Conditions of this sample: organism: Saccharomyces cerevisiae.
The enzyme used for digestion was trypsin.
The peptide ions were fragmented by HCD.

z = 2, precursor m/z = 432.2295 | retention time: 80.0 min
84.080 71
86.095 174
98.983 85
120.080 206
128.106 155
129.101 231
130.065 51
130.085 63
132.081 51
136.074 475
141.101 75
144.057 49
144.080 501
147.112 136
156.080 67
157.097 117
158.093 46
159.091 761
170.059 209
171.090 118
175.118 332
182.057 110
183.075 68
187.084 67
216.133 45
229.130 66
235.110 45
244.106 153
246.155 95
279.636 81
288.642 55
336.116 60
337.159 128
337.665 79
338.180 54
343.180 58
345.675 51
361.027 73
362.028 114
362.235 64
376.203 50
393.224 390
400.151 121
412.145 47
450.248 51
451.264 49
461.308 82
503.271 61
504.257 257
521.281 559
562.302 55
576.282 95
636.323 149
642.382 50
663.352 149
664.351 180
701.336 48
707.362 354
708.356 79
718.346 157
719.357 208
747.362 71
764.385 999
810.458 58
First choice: VGWQFAR
Match confidence: 99%
Mods: none | Elemental formula: C41H58N12O9 | Error: -0.6 ppm | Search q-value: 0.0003 | Precursor neutral mass: 862.444 Da | Residues whose order the peaks leave open: none
Matched peaks:
120.080 imm(F)
129.101 a2
157.097 b2
158.093 y1-NH3
159.091 imm(W)
175.118 y1
229.130 y2-NH3
244.106 internal-GW
246.155 y2
343.180 b3
345.675 y5-NH3²⁺
376.203 y3-NH3
393.224 y3
503.271 y4-H2O
504.257 y4-NH3
521.281 y4
707.362 y5
747.362 y6-NH3
764.385 y6